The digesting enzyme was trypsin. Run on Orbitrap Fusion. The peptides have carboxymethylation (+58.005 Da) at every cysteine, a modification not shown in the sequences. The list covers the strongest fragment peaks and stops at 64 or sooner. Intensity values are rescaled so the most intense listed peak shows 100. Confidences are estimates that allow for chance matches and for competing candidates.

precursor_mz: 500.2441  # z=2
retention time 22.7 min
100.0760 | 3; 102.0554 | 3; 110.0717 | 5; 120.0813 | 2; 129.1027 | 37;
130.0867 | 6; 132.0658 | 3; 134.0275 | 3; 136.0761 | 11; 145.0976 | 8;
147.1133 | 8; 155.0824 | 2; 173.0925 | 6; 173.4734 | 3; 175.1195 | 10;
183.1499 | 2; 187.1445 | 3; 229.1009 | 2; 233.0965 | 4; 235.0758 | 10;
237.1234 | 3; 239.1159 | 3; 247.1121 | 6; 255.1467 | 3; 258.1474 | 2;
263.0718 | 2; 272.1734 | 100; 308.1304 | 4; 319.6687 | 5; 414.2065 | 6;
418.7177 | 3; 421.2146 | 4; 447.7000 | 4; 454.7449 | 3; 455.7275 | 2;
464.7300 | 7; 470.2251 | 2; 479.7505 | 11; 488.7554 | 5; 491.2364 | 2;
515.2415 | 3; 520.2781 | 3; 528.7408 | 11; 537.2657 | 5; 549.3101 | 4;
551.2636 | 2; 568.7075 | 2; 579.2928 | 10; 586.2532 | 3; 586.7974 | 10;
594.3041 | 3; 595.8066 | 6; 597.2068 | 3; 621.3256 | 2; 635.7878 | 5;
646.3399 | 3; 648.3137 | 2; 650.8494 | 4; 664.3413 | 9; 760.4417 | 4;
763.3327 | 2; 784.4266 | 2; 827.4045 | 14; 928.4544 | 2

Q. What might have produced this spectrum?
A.
1. ATYDKLCK [very high, 99%]

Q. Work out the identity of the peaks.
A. 129.1027 (y1-H2O+); 130.0867 (y1-NH3+); 136.0761 (immonium Y); 145.0976 (a2+); 147.1133 (y1+); 155.0824 (b2-H2O+); 173.0925 (b2+); 308.1304 (y2+); 414.2065 (y6++); 421.2146 (y3+); 455.7275 (y7-H2O++); 464.7300 (y7++); 520.2781 (int YDKL); 549.3101 (y4+); 664.3413 (y5+); 827.4045 (y6+); 928.4544 (y7+)

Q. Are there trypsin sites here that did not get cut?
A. The peptide has 1, after K5.